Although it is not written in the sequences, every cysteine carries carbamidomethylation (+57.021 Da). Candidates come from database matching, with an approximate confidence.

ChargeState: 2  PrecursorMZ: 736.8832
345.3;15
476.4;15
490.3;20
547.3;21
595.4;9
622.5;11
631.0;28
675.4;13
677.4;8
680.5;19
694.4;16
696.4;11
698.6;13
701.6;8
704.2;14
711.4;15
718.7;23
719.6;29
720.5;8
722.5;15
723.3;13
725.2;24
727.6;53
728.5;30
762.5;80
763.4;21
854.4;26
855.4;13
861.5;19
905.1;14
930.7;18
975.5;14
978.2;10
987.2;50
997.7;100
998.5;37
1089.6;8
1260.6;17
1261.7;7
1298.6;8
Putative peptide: IVGNNNVSQAMAVR
Confidence in the match: 99%
Modifications: none
Molecular formula: C60H105N21O20S
Calculated monoisotopic mass: 1471.7565 Da
Measured neutral mass: 1471.752 Da
Peak identities:
m/z 345.3: y3
m/z 476.4: y4
m/z 547.3: y5
m/z 595.4: b6-NH3
m/z 631.0: y12^2
m/z 675.4: y6
m/z 680.5: y13^2
m/z 694.4: b7-NH3
m/z 711.4: b7
m/z 727.6: parent-H2O^2
m/z 762.5: y7
m/z 763.4: y7 13C
m/z 861.5: y8
m/z 975.5: y9
m/z 997.7: b10
m/z 998.5: b10 13C
m/z 1089.6: y10
m/z 1260.6: y12
m/z 1261.7: y12 13C
m/z 1298.6: b13

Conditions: The biological material was derived from Magallana gigas. For digestion, trypsin was used. Low-resolution MS/MS; allow 0.5 m/z on fragment masses.